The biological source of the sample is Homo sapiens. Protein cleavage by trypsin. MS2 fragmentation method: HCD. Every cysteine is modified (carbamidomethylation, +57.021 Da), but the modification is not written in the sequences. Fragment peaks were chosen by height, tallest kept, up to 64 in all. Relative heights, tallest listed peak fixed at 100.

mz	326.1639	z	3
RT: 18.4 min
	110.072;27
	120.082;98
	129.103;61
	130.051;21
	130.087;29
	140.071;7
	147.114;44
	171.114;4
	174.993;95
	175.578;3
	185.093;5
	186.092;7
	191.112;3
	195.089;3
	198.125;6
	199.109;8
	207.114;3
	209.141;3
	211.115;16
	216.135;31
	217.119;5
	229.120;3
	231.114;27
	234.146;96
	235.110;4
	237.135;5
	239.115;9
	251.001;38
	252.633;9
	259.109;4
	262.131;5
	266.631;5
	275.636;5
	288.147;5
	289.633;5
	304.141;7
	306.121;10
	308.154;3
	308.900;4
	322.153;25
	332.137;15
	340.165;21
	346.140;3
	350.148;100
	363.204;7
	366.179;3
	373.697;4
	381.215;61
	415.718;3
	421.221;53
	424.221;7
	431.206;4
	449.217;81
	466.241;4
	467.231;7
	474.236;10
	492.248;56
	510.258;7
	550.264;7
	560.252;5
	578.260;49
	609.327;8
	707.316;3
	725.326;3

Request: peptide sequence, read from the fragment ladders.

The neutral mass calculated from the precursor m/z 326.1639 and charge 3+ is 975.470 Da.

The y ladder begins at 19.018 (water plus a proton) and is read from the C-terminus:
y1 147.114: +128.096 = K
y2 234.146: +87.032 = S
y3 381.215: +147.069 = F
y4 510.258: +129.043 = E
y5 609.327: +99.069 = V
Last y -> MH+ (whole peptide): 367.15 = an unread stretch

Result: <367.15>VEFSK, incomplete where a mass is shown.

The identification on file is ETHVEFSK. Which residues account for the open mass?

ETH accounts for the 367.15 gap (calc. 367.149).
Calculated mass 975.466 Da; observed 975.470 Da.

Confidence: very high
Peak assignments: imm H (110.072), imm F (120.082), y1-18 (129.103), y1-17 (130.087), y1 (147.114), b3-18^2 (175.578), y3^2 (191.112), int FS-28 (207.114), int HV-28 (209.141), y2-18 (216.135), y2-17 (217.119), int VE (229.120), y2 (234.146), int FS (235.110), int HV (237.135), int TH (239.115), b5-18^2 (289.633), a3 (340.165), b3-18 (350.148), y3-18 (363.204), int HVE (366.179), y6^2 (373.697), y3 (381.215), y7^2 (424.221), b4-18 (449.217), b4 (467.231), y4-18 (492.248), y4 (510.258), b5-18 (578.260), y5 (609.327), b6-18 (725.326)